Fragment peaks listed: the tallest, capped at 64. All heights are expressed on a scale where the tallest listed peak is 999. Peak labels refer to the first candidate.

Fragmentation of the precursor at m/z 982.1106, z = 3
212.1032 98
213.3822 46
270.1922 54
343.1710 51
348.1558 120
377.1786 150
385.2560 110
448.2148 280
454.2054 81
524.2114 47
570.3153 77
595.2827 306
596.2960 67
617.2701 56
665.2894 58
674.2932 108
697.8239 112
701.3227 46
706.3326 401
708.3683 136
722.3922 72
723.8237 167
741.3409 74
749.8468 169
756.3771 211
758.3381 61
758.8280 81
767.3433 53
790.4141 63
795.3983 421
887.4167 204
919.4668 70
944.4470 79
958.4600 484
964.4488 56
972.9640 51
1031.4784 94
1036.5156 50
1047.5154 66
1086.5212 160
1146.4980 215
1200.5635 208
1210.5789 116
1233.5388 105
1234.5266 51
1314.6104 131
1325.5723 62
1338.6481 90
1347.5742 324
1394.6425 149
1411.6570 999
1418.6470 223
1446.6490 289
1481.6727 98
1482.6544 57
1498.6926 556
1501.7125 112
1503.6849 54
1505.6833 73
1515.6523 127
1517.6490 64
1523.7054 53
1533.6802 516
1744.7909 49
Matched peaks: 377.1786 (y3 +SDR) | 448.2148 (y4 +A) | 595.2827 (y5 +F) | 708.3683 (y6 +L) | 795.3983 (y7 +S) | 958.4600 (y8 +Y) | 1086.5212 (y9 +Q) | 1200.5635 (y10 +N) | 1314.6104 (y11 +N) | 1411.6570 (y12 +P) | 706.3326 (y12²⁺) | 1498.6926 (y13 +S) | 749.8468 (y13²⁺) | 270.1922 (b2 +IR) | 570.3153 (b5 +GGW) | 756.3771 (b7 +GE) | 887.4167 (b8 +M) | 944.4470 (b9 +G) | 1031.4784 (b10 +S) | 1146.4980 (b11 +D) | 1233.5388 (b12 +S) | 617.2701 (b12²⁺) | 1347.5742 (b13 +N) | 674.2932 (b13²⁺) | 1446.6490 (b14 +V) | 723.8237 (b14²⁺) | 1533.6802 (b15 +S) | 767.3433 (b15²⁺) | 1744.7909 (b17 +PN) | 1394.6425 (y12-NH3) | 697.8239 (y12-NH3²⁺) | 1481.6727 (y13-NH3) | 741.3409 (y13-NH3²⁺) | 665.2894 (b13-H2O²⁺) | 1515.6523 (b15-H2O) | 758.3381 (b15-H2O²⁺) | 758.8280 (b15-NH3²⁺) | 1418.6470 (a14) | 1505.6833 (a15) | 212.1032 (PN internal) | 454.2054 (PNNQ internal)
Peptide: IRGGWGEMGSDSNVSPNNQYSLFASDR (0.99)
Chemical formula: C124H186N38O44S; Precursor mass error: -3.6 ppm; Explained intensity: 84%; Bond coverage: 20 of 26; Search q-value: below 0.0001; Stretches of unproven order: I1-R2, G3-W5, G6-E7, S25-R27

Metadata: Sample source (organism): Maribacter sp. MAR_2009_72. Digestion enzyme: trypsin. MS2 spectra: HCD, acquired on Q Exactive HF.